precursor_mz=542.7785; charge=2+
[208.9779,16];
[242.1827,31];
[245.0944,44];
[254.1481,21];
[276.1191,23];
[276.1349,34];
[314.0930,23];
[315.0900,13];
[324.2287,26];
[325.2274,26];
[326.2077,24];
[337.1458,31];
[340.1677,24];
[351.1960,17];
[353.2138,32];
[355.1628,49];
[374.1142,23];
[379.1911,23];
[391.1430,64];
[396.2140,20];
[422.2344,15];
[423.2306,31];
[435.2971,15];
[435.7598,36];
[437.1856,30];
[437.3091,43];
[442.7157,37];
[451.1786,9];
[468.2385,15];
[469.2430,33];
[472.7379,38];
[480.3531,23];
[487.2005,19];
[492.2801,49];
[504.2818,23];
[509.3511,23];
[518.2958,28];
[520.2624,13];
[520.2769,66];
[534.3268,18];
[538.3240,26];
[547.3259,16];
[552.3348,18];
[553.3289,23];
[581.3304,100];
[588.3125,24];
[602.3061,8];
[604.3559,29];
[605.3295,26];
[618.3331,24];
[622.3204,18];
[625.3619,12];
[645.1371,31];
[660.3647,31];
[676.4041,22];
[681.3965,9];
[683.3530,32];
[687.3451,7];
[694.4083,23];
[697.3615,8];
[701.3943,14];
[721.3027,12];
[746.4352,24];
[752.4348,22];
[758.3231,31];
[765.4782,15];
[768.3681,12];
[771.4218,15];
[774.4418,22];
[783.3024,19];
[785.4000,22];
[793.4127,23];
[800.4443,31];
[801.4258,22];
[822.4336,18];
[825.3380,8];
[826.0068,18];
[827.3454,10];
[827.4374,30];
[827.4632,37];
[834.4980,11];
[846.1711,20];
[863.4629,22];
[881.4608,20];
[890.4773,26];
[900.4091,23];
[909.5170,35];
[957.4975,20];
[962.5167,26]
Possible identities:
#1 ADAPILIDQE | confident, 98%
Explained intensity: 19%
Bonds covered: 6 of 9
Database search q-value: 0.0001
Precursor neutral mass: 1083.542 Da
Residues the ladder does not order: A1-A3, Q9-E10
Peak assignments: [(276.1191, "y2+"), (391.1430, "y3+"), (827.4632, "y7+"), (355.1628, "b4+"), (468.2385, "b5+"), (581.3304, "b6+"), (694.4083, "b7+"), (374.1142, "y3-NH3+"), (487.2005, "y4-NH3+"), (881.4608, "y8-NH3+"), (337.1458, "b4-H2O+"), (676.4041, "b7-H2O+")]

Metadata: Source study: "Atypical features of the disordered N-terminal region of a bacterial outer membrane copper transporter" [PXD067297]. The sample derives from Caulobacter vibrioides NA1000. The protease used was trypsin. The mass spectrometer used for acquisition was timsTOF Pro.